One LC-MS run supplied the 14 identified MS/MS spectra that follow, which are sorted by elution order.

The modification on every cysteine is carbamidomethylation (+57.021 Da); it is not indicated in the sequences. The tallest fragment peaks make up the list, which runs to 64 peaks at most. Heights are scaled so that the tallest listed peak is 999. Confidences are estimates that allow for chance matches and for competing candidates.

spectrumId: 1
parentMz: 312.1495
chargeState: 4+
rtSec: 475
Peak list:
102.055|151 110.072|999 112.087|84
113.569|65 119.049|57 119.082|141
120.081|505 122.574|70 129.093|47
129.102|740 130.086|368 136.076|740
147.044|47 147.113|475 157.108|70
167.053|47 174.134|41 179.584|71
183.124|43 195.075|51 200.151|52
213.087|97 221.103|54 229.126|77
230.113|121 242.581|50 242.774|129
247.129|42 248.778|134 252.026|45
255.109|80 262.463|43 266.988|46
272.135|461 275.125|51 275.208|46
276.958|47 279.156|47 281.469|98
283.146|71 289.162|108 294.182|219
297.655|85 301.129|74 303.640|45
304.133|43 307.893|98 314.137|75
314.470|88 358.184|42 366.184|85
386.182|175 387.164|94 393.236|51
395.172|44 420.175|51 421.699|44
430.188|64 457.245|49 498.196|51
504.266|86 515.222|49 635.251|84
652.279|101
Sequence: RDNEHHYFK, probability 99%
Peak labels: Imm-H 110.072, y1-H2O 129.102, Imm-Y 136.076, Imm-F 120.081, y1 147.113, b2 272.135, y1-NH3 130.086, y2 294.182, b3 386.182, Imm-E 102.055, b5 652.279, precursor-NH3^4+ 307.893, y4^2+ 297.655, y5^2+ 366.184, Imm-R-NH3 112.087, b5-NH3 635.251, b2-NH3 255.109, y3^2+ 229.126, HY internal 301.129, HH internal 275.125, b4-NH3 498.196, y3 457.245, b4 515.222, y6-H2O^2+ 421.699, b6^2+ 395.172, HH-CO internal 247.129, a3 358.184

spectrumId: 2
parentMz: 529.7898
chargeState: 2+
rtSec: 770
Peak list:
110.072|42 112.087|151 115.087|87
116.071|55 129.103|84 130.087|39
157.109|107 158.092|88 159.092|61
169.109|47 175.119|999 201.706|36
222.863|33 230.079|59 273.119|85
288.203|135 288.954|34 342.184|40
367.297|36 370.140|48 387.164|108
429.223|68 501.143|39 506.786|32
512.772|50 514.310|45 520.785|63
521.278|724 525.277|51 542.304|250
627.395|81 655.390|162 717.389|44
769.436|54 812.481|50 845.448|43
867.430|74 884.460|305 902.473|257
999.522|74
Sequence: RGGASLINDR, probability 99%
Peak labels: y1 175.119, precursor-NH3^2+ 521.278, b9 884.460, y9 902.473, b6 542.304, b7 655.390, Imm-R-NH3 112.087, y3-NH3 387.164, y1-H2O 157.109, y1-NH3 158.092, y2-NH3 273.119, a7 627.395, b9-NH3 867.430, b5 429.223, precursor-H2O^2+ 520.785, ND internal 230.079, b8 769.436, b6-NH3 525.277, a6 514.310, y6 717.389, y8 845.448, b4 342.184

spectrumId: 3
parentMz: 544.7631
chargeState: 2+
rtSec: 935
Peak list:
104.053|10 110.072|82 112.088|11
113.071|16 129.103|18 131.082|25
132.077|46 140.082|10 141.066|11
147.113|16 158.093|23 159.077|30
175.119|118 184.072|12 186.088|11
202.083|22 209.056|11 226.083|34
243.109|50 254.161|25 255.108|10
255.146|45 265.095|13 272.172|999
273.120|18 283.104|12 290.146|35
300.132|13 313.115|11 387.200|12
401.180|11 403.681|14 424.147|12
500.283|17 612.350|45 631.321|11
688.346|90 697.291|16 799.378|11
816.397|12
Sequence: ASNQGMIDPR, probability 99%
Peak labels: y2 272.172, y1 175.119, y6 688.346, NQ internal 243.109, y2-NH3 255.146, b2 159.077, a2 131.082, y2-H2O 254.161, y1-NH3 158.093, SN internal 202.083, b3 273.120, y4 500.283, NQG internal 300.132, SN-H2O internal 184.072, y3 387.200, y5 631.321, y7-NH3 799.378, b4 401.180, b2-H2O 141.066, Imm-R-NH3 112.088, QG internal 186.088, Imm-M 104.053, b3-H2O 255.108

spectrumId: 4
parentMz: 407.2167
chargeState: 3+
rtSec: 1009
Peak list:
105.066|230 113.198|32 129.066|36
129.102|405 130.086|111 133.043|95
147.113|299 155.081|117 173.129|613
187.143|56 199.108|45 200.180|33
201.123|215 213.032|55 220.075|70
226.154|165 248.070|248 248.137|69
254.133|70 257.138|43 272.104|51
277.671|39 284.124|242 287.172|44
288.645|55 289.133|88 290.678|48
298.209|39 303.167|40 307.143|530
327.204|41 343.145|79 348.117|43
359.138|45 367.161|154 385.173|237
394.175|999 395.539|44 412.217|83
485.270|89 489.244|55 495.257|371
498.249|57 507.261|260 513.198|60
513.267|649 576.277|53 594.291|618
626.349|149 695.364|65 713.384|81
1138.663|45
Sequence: AGGRGARSISCK, probability 98%
Peak labels: y3 394.175, y5 594.291, SI-CO internal 173.129, y2 307.143, y1-H2O 129.102, y1 147.113, y4 507.261, SC internal 248.070, SI internal 201.123, b7 626.349, y1-NH3 130.086, Imm-C(cam) 133.043, y5-NH3^2+ 289.133, b8 713.384, y4^2+ 254.133, SC-CO internal 220.075, b8-H2O 695.364, y5-H2O^2+ 288.645, y4-H2O 489.244, y5-H2O 576.277, b2 129.066

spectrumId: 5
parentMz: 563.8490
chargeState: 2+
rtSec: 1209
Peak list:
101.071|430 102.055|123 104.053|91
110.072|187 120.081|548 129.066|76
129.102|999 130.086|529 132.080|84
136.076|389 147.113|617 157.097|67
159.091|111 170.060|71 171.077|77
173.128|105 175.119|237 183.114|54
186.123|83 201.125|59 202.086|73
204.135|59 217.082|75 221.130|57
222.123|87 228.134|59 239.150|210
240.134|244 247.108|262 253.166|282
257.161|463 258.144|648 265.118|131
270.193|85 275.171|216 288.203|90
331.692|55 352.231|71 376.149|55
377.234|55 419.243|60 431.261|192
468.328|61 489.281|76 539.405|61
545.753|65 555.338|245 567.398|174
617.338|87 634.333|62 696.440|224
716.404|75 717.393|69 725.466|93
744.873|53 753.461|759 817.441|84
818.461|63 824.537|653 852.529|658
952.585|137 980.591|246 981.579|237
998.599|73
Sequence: LRVVVEGVQK, probability 99%
Peak labels: y1-H2O 129.102, b7 753.461, b8 852.529, a8 824.537, y2-NH3 258.144, y1 147.113, y1-NH3 130.086, y2-H2O 257.161, Imm-Q 101.071, b2-NH3 253.166, b9 980.591, precursor-NH3^2+ 555.338, b6 696.440, y2 275.171, y4 431.261, b5 567.398, Imm-E 102.055, a7 725.466, b2 270.193, b3-NH3 352.231, a5 539.405, b4 468.328, b7^2+ 377.234

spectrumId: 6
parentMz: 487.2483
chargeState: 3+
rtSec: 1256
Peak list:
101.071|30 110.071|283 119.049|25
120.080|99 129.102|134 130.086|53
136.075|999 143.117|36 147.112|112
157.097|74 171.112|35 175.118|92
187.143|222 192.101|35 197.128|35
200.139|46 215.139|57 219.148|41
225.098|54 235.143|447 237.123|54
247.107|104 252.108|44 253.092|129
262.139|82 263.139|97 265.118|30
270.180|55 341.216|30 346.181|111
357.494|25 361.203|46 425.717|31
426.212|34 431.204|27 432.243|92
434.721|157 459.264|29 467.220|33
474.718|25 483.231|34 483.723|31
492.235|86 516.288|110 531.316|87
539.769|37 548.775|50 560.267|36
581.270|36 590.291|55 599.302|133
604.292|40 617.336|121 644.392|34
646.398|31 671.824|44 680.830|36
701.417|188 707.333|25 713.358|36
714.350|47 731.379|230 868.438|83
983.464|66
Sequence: VYTLDHNTGLGNR, probability 99%
Peak labels: Imm-Y 136.075, a2 235.143, Imm-H 110.071, y7 731.379, TL-CO internal 187.143, y8^2+ 434.721, y11^2+ 599.302, DH internal 253.092, y6 617.336, y3 346.181, y5 516.288, YT-H2O internal 247.107, b2 263.139, y1 175.118, y9^2+ 492.235, y8 868.438, y9 983.464, TL internal 215.139, y11-H2O^2+ 590.291, DH-CO internal 225.098, YT-CO internal 237.123, y10^2+ 548.775, y7-NH3 714.350, HN internal 252.108, y12-H2O^2+ 671.824, y10-H2O^2+ 539.769, y12^2+ 680.830, GL-CO internal 143.117, y7-H2O 713.358, GL internal 171.112, TL-H2O internal 197.128, y9-H2O^2+ 483.231, y8-NH3^2+ 426.212, y9-NH3^2+ 483.723, y8-H2O^2+ 425.717, YT internal 265.118, y4 459.264

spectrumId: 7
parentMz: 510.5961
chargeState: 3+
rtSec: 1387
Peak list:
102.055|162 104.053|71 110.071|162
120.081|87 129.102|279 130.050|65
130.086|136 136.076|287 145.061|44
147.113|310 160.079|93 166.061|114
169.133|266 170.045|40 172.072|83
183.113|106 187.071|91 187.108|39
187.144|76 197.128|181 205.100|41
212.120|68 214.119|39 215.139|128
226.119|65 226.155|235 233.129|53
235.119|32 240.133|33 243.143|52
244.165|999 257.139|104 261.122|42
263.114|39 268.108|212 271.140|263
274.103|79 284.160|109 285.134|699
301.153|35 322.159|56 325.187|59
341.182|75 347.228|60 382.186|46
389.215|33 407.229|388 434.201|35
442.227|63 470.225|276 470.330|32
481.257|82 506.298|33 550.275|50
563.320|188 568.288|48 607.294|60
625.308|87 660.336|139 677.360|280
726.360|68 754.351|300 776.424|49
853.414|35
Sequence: FHPVSGEVNGVYPK, probability 99%
Peak labels: y2 244.165, b2 285.134, y3 407.229, y1 147.113, b7 754.351, Imm-Y 136.076, y6 677.360, y1-H2O 129.102, PVSGE internal 470.225, PV-CO internal 169.133, VNG internal 271.140, y2-H2O 226.155, y5 563.320, PV internal 197.128, Imm-E 102.055, Imm-H 110.071, y6-NH3 660.336, y1-NH3 130.086, PVS internal 284.160, a2 257.139, GE internal 187.071, Imm-F 120.081, b6 625.308, NG internal 172.072, b4 481.257, SGE internal 274.103, PVSG internal 341.182, a7 726.360, b6-H2O 607.294, YP-CO internal 233.129, b5-H2O 550.275, y7 776.424, b5 568.288, b3 382.186, SG internal 145.061, YP internal 261.122, VN internal 214.119, VS internal 187.108, NGVY internal 434.201, b8 853.414, y4 506.298, y3-H2O 389.215, HP internal 235.119

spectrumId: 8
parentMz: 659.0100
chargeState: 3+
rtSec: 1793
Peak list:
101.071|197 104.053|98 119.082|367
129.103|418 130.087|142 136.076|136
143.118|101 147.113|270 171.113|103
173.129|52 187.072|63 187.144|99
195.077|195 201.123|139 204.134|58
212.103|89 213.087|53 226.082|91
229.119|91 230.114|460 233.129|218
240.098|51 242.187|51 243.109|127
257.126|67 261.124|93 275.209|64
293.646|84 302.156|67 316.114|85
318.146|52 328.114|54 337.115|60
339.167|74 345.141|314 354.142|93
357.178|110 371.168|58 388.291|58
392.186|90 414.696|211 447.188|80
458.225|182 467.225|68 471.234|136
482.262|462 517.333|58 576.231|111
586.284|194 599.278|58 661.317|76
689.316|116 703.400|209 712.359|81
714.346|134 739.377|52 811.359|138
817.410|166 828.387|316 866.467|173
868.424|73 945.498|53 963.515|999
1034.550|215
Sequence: TQDLQQNLAPYGEELKK, probability 99%
Peak labels: y8 963.515, y8^2+ 482.262, b2 230.114, y1-H2O 129.103, b7 828.387, b3 345.141, y1 147.113, PY-CO internal 233.129, y9 1034.550, y6 703.400, Imm-Q 101.071, b5 586.284, b4 458.225, y7 866.467, y1-NH3 130.087, DL-CO internal 201.123, b7-NH3 811.359, Imm-Y 136.076, b6 714.346, QN internal 243.109, PYGEEL internal 689.316, PYGEE internal 576.231, QDL internal 357.178, PY internal 261.124, DL internal 229.119, b2-H2O 212.103, GEE internal 316.114, PYGE internal 447.188, QQ internal 257.126, y2 275.209, GE internal 187.072, QQN internal 371.168, y3 388.291, y4 517.333, b3-NH3 328.114, b2-NH3 213.087, y8-H2O 945.498, PYG internal 318.146, LK internal 242.187

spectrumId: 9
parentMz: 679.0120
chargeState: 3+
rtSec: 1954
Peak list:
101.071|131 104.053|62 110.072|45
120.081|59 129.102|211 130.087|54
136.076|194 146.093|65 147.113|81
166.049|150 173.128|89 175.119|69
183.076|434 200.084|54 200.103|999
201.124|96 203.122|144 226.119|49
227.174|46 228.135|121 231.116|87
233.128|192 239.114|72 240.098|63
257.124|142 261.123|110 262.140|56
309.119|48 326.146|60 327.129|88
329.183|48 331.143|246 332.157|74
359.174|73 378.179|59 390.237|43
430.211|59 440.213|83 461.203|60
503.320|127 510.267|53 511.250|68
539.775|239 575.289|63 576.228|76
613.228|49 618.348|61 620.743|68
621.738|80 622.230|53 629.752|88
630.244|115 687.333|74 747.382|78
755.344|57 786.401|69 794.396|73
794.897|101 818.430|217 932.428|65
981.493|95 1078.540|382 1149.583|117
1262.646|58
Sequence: AQMVQQSLAPYAEDLKDK, probability 99%
Peak labels: b2 200.103, b2-NH3 183.076, y9 1078.540, b3 331.143, y9^2+ 539.775, y7 818.430, y1-H2O 129.102, Imm-Y 136.076, PY-CO internal 233.128, MV-CO internal 203.122, QQ internal 257.124, Imm-Q 101.071, y4 503.320, VQ internal 228.135, y10 1149.583, PY internal 261.123, y14-NH3^2+ 794.897, SL internal 201.124, y8 981.493, SL-CO internal 173.128, MV internal 231.116, y1 147.113, y6 747.382, PYAED internal 576.228, y14-H2O^2+ 794.396, QMV internal 359.174, y10^2+ 575.289, Imm-M 104.053, y5 618.348, PYAE internal 461.203, b4 430.211, y11 1262.646, b7-H2O 755.344, y2 262.140, y1-NH3 130.087, QSL internal 329.183, y3 390.237

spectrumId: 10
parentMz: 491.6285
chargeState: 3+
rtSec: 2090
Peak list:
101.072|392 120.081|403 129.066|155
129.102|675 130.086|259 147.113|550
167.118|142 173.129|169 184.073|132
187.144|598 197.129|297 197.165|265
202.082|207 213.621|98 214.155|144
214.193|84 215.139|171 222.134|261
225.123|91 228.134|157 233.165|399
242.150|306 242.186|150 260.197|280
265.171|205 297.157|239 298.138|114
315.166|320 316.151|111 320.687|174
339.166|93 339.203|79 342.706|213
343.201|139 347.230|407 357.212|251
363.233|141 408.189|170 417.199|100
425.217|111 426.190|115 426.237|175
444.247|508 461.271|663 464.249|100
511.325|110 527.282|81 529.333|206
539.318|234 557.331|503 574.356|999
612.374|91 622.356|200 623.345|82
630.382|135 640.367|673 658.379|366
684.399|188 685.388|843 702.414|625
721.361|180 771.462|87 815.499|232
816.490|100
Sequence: KLDSITLQINSLK, probability 99%
Peak labels: y5 574.356, y6-NH3 685.388, y1-H2O 129.102, b6-H2O 640.367, y4 461.271, y6 702.414, IT-CO internal 187.144, y1 147.113, b4 444.247, b5 557.331, y3 347.230, Imm-Q 101.072, b6 658.379, INS internal 315.166, LQ internal 242.150, IT-H2O internal 197.129, y2 260.197, y4-H2O^2+ 222.134, y1-NH3 130.086, b3 357.212, INS-H2O internal 297.157, b5-H2O 539.318, y7 815.499, y6-H2O^2+ 342.706, NS internal 202.082, a5 529.333, y6-H2O 684.399, b4-H2O 426.237, b6-H2O^2+ 320.687, IT internal 215.139, IN internal 228.134, b2 242.186, LQ-CO internal 214.155, y6-NH3^2+ 343.201, a6 630.382, NS-H2O internal 184.073, LDS-H2O internal 298.138, LDS internal 316.151, DSIT internal 417.199, b4-H2O^2+ 213.621, b7 771.462, a2 214.193, b3-H2O 339.203

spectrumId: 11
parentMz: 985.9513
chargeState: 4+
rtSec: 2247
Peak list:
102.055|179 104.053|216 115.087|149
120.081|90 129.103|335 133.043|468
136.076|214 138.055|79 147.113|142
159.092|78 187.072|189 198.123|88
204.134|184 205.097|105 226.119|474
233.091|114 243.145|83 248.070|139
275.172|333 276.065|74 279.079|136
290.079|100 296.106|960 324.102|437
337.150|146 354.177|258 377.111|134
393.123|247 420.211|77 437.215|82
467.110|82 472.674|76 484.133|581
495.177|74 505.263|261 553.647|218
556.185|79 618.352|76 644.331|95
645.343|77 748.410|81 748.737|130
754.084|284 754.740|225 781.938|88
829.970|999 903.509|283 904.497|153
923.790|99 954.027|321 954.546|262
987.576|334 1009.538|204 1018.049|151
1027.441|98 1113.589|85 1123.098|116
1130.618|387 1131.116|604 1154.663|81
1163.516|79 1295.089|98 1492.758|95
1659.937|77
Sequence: CYCYGNGIGEMSCEPQQTFPGGHRPVQVIITEAGK, probability 90%
Peak labels: y16^2+ 829.970, a2 296.106, y21^2+ iso1 1131.116, b3 484.133, PQ internal 226.119, a1 133.043, b2 324.102, y21^2+ 1130.618, y1-H2O 129.103, y3 275.172, y18^2+ 954.027, y21^3+ 754.084, y17^2+ 903.509, y5 505.263, PQQ internal 354.177, y16^3+ 553.647, Imm-M 104.053, Imm-Y 136.076, y19-NH3^2+ 1009.538, GE internal 187.072, y2 204.134, Imm-E 102.055, y19^2+ 1018.049, y1 147.113, SC internal 248.070, SCE internal 377.111, CE internal 290.079, Imm-F 120.081, PQ-CO internal 198.123, y11 1154.663, y6 618.352

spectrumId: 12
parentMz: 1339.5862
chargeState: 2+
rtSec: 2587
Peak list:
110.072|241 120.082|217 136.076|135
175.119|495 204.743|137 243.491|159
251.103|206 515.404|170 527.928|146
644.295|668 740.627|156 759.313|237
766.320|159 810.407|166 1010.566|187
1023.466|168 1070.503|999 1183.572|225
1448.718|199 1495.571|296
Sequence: DYFCCWQGLHQIPTLDTCAHR, probability 90%
Peak labels: y9 1070.503, y5 644.295, y1 175.119, b11 1495.571, Imm-H 110.072, y6 759.313, y10 1183.572, Imm-F 120.082, a2 251.103, y12 1448.718, Imm-Y 136.076

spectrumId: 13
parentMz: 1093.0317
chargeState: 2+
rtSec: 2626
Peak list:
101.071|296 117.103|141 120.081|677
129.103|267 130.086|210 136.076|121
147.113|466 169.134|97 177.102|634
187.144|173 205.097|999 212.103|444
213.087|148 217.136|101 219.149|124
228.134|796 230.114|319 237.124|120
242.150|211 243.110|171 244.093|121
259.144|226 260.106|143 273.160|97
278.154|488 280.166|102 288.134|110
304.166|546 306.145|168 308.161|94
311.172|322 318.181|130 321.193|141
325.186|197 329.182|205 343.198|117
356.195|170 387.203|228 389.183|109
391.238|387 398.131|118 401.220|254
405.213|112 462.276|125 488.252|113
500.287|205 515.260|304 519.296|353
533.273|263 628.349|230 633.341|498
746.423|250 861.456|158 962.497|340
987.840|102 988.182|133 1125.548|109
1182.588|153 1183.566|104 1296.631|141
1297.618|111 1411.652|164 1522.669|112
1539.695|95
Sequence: GFVQTIQDNGYTDINGALMK, probability 95%
Peak labels: b2 205.097, VQ internal 228.134, Imm-F 120.081, a2 177.102, b3 304.166, y6 633.341, y2 278.154, y1 147.113, QT-H2O internal 212.103, y3 391.238, y5 519.296, y9 962.497, VQT-H2O internal 311.172, QT internal 230.114, b5-H2O 515.260, Imm-Q 101.071, y1-H2O 129.103, b5 533.273, y7 746.423, b6-H2O 628.349, IQ internal 242.150, y1-NH3 130.086, VQT internal 329.182, QTI-H2O internal 325.186, NGA internal 243.110, INGA internal 356.195, y13 1411.652, y8 861.456, y11 1182.588, y12 1296.631, y4 462.276, QD internal 244.093, Imm-Y 136.076, QTI internal 343.198

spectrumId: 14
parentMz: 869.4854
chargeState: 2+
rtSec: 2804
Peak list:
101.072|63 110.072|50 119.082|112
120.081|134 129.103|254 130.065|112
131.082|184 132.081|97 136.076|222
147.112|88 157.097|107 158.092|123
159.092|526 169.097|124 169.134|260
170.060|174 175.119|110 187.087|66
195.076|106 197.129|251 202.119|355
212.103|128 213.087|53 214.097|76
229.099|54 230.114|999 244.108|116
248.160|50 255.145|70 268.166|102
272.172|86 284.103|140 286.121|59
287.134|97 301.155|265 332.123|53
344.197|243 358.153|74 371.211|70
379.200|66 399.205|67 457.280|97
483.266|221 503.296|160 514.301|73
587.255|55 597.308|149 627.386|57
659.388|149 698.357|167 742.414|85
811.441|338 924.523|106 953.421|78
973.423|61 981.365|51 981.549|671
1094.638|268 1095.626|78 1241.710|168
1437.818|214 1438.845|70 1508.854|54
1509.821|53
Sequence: TQAPVFLGIITNPNPR, probability 99%
Peak labels: b2 230.114, y9 981.549, a2 202.119, y7 811.441, y10 1094.638, b3 301.155, PV-CO internal 169.134, PV internal 197.129, PVF internal 344.197, y4 483.266, y13 1437.818, y11 1241.710, y6 698.357, y5 597.308, Imm-F 120.081, b2-H2O 212.103, AP internal 169.097, y1-NH3 158.092, y1 175.119, y8 924.523, APV internal 268.166, PVFL internal 457.280, y2 272.172, PVFLG internal 514.301, y2-NH3 255.145, Imm-Q 101.072, PVFLGI internal 627.386, y14 1508.854, b2-NH3 213.087

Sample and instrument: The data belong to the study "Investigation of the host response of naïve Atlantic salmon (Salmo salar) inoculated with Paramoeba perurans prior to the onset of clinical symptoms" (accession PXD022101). The sample was taken from Salmo salar. Serum diluted in Tris/SDS buffer, reduced with DTT, FASP clean-up, iodoacetamide alkylation, trypsin digestion, C18 StageTip desalting; 60 min C18 nanoLC gradient, Q Exactive data-dependent top-12 HCD, label-free. Digestion: trypsin. Peptides were fragmented with HCD and the spectra were recorded on Q Exactive.